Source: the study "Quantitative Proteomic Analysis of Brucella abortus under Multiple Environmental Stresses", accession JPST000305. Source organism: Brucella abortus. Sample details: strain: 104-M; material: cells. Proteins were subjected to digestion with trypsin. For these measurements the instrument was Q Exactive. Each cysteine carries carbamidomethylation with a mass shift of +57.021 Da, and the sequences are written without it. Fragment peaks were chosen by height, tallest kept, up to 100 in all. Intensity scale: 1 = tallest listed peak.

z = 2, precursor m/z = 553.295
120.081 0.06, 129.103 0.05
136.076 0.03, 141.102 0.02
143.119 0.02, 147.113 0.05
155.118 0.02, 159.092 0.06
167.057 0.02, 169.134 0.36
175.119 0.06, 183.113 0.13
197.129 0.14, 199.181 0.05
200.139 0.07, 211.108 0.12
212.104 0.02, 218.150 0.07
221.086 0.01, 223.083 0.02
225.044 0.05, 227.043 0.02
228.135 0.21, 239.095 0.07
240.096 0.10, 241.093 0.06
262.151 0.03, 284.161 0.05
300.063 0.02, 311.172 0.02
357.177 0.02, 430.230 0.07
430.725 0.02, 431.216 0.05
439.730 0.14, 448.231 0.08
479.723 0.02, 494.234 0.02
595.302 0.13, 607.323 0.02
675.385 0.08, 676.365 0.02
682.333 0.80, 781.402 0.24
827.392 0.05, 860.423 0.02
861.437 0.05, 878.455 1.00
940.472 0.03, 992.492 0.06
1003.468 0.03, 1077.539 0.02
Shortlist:
* INPVSFWSR (prob. 0.99)
Mods: none | Chemical formula: C52H76N14O13 | Calculated monoisotopic mass: 1104.5716 Da | Share of listed intensity explained: 75% | Bond coverage: 8 of 8 | Taxon: Brucella abortus | Measured neutral mass: 1104.575 Da
Identified fragments: 120.081 [F immonium] | 159.092 [W immonium] | 169.134 [internal PV-CO] | 175.119 [y1] | 197.129 [internal PV] | 200.139 [a2] | 211.108 [b2-NH3] | 212.104 [internal NP] | 228.135 [b2] | 262.151 [y2] | 284.161 [internal PVS] | 311.172 [internal NPV] | 430.725 [y7-H2O^2+] | 431.216 [y7-NH3^2+] | 439.730 [y7^2+] | 448.231 [y3] | 595.302 [y4] | 682.333 [y5] | 781.402 [y6] | 878.455 [y7] | 992.492 [y8]